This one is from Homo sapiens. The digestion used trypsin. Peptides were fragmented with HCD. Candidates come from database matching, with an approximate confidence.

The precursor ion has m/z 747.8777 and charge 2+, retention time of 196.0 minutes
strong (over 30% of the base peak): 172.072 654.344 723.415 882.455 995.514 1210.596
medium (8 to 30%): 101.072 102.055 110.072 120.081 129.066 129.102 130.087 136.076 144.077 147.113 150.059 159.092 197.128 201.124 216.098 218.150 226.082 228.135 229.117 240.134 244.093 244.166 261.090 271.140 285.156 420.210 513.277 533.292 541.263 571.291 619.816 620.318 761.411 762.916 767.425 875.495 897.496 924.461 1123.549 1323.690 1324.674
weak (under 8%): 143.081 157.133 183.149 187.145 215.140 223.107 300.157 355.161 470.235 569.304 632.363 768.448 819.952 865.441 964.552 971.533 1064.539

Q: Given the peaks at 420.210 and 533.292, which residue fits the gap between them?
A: The step is 113.082; leucine or isoleucine (L/I) has residue mass 113.084 and matches it.

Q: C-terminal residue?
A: The residue is lysine (K).

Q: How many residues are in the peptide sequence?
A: It contains 13 residues.

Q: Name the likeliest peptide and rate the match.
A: (carb)-QISQAYEVLSDAK
Confidence: confident, 99%
Alternative assignments: none found

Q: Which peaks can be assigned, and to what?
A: 101.072 = imm(Q), 102.055 = imm(E), 129.102 = y1-18, 130.087 = y1-17, 136.076 = imm(Y), 144.077 = a1, 147.113 = y1, 172.072 = b1, 201.124 = y2-17, 216.098 = internal-SQ, 218.150 = y2, 229.117 = internal-EV, 285.156 = b2, 355.161 = b3-17, 420.210 = y4, 533.292 = y5, 571.291 = b5, 632.363 = y6, 761.411 = y7, 924.461 = y8, 995.514 = y9, 1123.549 = y10, 1210.596 = y11, 1323.690 = y12

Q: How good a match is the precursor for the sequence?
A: Calc. m/z 747.8754, error +3.1 ppm.